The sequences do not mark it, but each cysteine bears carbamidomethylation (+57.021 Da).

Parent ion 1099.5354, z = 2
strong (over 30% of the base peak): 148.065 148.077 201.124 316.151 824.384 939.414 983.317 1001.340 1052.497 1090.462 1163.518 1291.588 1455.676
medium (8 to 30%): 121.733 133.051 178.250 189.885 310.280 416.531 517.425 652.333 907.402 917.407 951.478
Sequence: TVDLTNVFQQIDGDYDNLK
Certainty: 90%
Elemental formula: C96H148N24O35
Calculated mass: 2197.0539 Da
Mass error: +1.1 ppm
Intensity explained: 55%
Cleavages seen: 7 of 18
Protein's organism: Caenorhabditis elegans
Order not shown by the fragments: T1-V2, L4-V7, F8-Q10, G13-D14, Y15-K19
Ions assigned: b2 (201.124) | b3 (316.151) | y5 (652.333) | y7 (824.384) | y8 (939.414) | y9 (1052.497) | y10-NH3 (1163.518) | y11-NH3 (1291.588) | y12 (1455.676)

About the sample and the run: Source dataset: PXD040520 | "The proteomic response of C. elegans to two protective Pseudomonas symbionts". Taxon: Caenorhabditis elegans. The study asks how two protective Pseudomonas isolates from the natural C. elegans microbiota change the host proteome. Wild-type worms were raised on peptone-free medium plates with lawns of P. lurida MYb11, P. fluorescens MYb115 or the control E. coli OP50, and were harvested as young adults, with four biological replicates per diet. Sample conditions: material: whole body; genotype: wild type; treatment: Escherichia coli OP50 (control); time: 12 h post L4 (young adult); medium: peptone-free medium plates. enzyme=trypsin. MS/MS on Orbitrap Fusion Lumos, fragmentation by HCD.